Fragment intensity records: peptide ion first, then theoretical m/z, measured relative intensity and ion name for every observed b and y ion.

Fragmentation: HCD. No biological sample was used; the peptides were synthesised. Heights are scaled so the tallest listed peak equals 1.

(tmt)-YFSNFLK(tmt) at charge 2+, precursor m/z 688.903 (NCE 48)
376.276   0.670 (y1)
393.234   1.000 (b1)
489.360   0.220 (y2)
540.302   0.280 (b2)
627.334   0.230 (b3)
636.428   0.090 (y3)
741.377   0.310 (b4)
750.471   0.040 (y4)
837.503   0.050 (y5)
888.445   0.070 (b5)
984.572   0.020 (y6)
1001.529   0.010 (b6)

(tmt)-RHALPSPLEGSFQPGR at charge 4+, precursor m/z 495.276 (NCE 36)
165.100   0.100 (y3++)
175.119   0.230 (y1)
232.140   0.070 (y2)
297.687   0.030 (b3++)
302.664   0.010 (y5++)
329.193   0.750 (y3)
330.201   0.160 (b7+++)
354.229   0.160 (b4++)
374.690   0.010 (y7++)
402.756   0.070 (b5++)
446.272   1.000 (b6++)
457.252   0.180 (y4)
494.798   0.090 (b7++)
551.340   0.420 (b8++)
594.367   0.030 (b3)
604.320   0.150 (y5)
615.861   0.180 (b9++)
644.372   0.210 (b10++)
687.888   0.100 (b11++)
691.352   0.090 (y6)
707.451   0.110 (b4)
748.374   0.260 (y7)
761.422   0.020 (b12++)
877.416   0.150 (y8)
891.536   0.040 (b6)
990.500   0.020 (y9)

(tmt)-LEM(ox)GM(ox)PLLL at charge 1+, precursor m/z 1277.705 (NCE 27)
245.186   0.010 (y2)
343.254   0.130 (b1)
455.323   0.130 (y4)
472.297   0.330 (b2)
602.358   0.020 (y5)
619.332   0.240 (b3)
676.354   0.140 (b4)
806.415   0.020 (y7)
823.389   1.000 (b5)
920.442   0.030 (b6)
935.458   0.040 (y8)
1033.526   0.330 (b7)
1146.610   0.640 (b8)

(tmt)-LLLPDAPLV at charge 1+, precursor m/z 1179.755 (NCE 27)
328.223   0.090 (y3)
343.254   0.100 (b1)
399.260   0.020 (y4)
456.338   0.300 (b2)
569.422   1.000 (b3)
611.340   0.190 (y6)
666.475   0.020 (b4)
724.424   0.060 (y7)
781.502   0.540 (b5)
837.508   0.020 (y8)
852.539   0.460 (b6)
949.592   0.020 (b7)
1062.676   0.080 (b8)

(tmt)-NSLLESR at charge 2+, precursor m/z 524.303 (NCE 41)
175.119   0.540 (y1)
262.151   1.000 (y2)
344.213   0.170 (b1)
391.194   0.050 (y3)
431.245   0.470 (b2)
504.278   0.070 (y4)
544.329   0.720 (b3)
617.362   0.050 (y5)
657.413   0.440 (b4)
704.394   0.130 (y6)
786.456   0.310 (b5)

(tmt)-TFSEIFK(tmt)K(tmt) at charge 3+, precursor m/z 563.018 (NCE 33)
331.218   0.600 (b1)
367.270   0.170 (y2++)
376.276   0.690 (y1)
440.805   0.410 (y3++)
478.286   0.200 (b2)
497.347   1.000 (y4++)
561.868   0.280 (y5++)
565.318   0.150 (b3)
605.384   0.590 (y6++)
656.389   0.430 (b7++)
678.918   0.960 (y7++)
694.361   0.520 (b4)
733.534   0.100 (y2)
807.445   0.220 (b5)
880.602   0.100 (y3)
954.513   0.070 (b6)

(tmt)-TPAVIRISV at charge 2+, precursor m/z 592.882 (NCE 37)
118.086   0.020 (y1)
205.118   0.150 (y2)
318.202   0.020 (y3)
331.218   0.900 (b1)
427.777   0.020 (y8++)
428.271   0.020 (b2)
434.284   0.450 (b6++)
474.303   0.040 (y4)
490.826   0.070 (b7++)
499.308   0.200 (b3)
534.342   0.170 (b8++)
587.388   0.060 (y5)
598.376   0.650 (b4)
686.456   0.050 (y6)
711.460   0.130 (b5)
757.493   0.060 (y7)
854.546   1.000 (y8)

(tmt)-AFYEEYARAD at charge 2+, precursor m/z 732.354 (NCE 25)
205.082   0.080 (y2)
301.207   0.300 (b1)
361.183   0.040 (y3)
432.220   0.050 (y4)
448.276   0.160 (b2)
595.283   0.370 (y5)
611.339   0.060 (b3)
630.317   0.730 (b8++)
665.835   1.000 (b9++)
724.326   0.340 (y6)
740.382   0.290 (b4)
853.369   0.070 (y7)
869.424   0.400 (b5)
1016.432   0.090 (y8)
1032.488   0.110 (b6)
1103.525   0.060 (b7)
1163.500   0.200 (y9)

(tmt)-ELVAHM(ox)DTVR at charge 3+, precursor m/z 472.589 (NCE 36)
175.119   0.190 (y1)
274.187   0.040 (y2)
359.213   0.240 (b1)
375.235   0.280 (y3)
387.682   0.070 (y6++)
390.234   0.180 (b5++)
423.200   0.020 (y7++)
472.297   0.570 (b2)
490.262   0.280 (y4)
521.265   0.020 (b7++)
529.277   0.010 (y9++)
571.365   0.720 (b3)
637.297   0.110 (y5)
642.402   1.000 (b4)
774.356   0.030 (y6)
845.393   0.010 (y7)

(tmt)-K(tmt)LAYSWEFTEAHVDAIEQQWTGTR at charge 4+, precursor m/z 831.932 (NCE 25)
641.345   1.000 (b12+++)
674.368   0.667 (b13+++)
712.710   0.667 (b14+++)
736.389   0.667 (b15+++)
774.084   0.333 (b16+++)
817.098   0.333 (b17+++)
857.466   0.667 (b10++)
892.985   0.333 (b11++)
1005.475   0.667 (y8)
1304.623   0.667 (y11)

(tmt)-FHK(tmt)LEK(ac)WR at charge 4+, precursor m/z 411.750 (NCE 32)
175.119   0.170 (y1)
257.652   0.860 (b2++)
266.156   0.020 (y3++)
291.190   0.280 (b3+++)
328.885   0.080 (b4+++)
361.198   0.240 (y2)
371.899   0.070 (b5+++)
377.239   0.500 (b1)
387.219   0.020 (y5++)
423.254   0.010 (y7+++)
428.601   0.050 (b6+++)
436.281   1.000 (b3++)
492.823   0.070 (b4++)
514.298   0.100 (b2)
531.304   0.490 (y3)
557.345   0.140 (b5++)
565.848   0.480 (y6++)
634.377   0.030 (y7++)
660.346   0.540 (y4)
773.430   0.330 (y5)

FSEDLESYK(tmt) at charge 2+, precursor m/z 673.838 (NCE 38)
235.108   0.250 (b2)
364.150   0.040 (b3)
376.276   1.000 (y1)
479.177   0.140 (b4)
539.339   0.420 (y2)
626.371   0.880 (y3)
755.414   0.590 (y4)
868.498   0.190 (y5)
983.525   0.110 (y6)
1112.567   0.030 (y7)

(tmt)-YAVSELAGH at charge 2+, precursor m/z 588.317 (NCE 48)
156.077   1.000 (y1)
213.098   0.270 (y2)
284.135   0.050 (y3)
393.234   0.400 (b1)
464.271   0.570 (b2)
563.339   0.340 (b3)
650.371   0.320 (b4)
779.414   0.250 (b5)
892.498   0.020 (b6)

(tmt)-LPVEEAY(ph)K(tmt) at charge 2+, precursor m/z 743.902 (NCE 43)
343.254   1.000 (b1)
376.276   0.450 (y1)
440.307   0.120 (b2)
619.305   0.230 (y2)
668.418   0.110 (b4)
690.343   0.290 (y3)
797.461   0.090 (b5)
819.385   0.050 (y4)
948.428   0.090 (y5)
1047.496   0.070 (y6)
1144.549   0.260 (y7)